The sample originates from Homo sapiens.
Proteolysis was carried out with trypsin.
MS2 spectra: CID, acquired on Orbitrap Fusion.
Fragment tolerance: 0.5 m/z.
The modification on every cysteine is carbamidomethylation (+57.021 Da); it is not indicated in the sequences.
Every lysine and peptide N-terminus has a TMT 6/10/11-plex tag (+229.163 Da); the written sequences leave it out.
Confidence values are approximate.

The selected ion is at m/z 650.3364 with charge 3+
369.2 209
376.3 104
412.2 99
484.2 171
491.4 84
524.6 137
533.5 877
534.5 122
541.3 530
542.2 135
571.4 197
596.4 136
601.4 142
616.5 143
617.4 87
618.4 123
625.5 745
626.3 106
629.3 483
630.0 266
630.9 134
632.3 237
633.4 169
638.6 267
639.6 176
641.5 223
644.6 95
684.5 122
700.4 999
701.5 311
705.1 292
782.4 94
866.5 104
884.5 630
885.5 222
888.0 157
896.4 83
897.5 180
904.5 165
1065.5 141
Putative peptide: DLLEPSPADQLGN(+0.98)GHR
ID confidence: firm, 98%
Other candidates: nothing close
Monoisotopic mass: 1947.9853 Da | Precursor error: +1.1 ppm | Intensity explained: 64% | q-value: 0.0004 | Observed mass: 1947.987 Da | Stretches of unproven order: D1-L3, P5-S6, P7-A8, Q10-L11, G14-H15
Ion assignments:
ion	m/z
y3	369.2
y4	484.2
y10^2	533.5
y5	541.3
y5 isotope	542.2
b3	571.4
y12-18^2	616.5
y12^2	625.5
prec-18^3	644.6
b4	700.4
b4 isotope	701.5
b11^2	705.1
y7	782.4
b6-18	866.5
b6	884.5
b6 isotope	885.5
b15^2	888.0
y8	897.5
y10	1065.5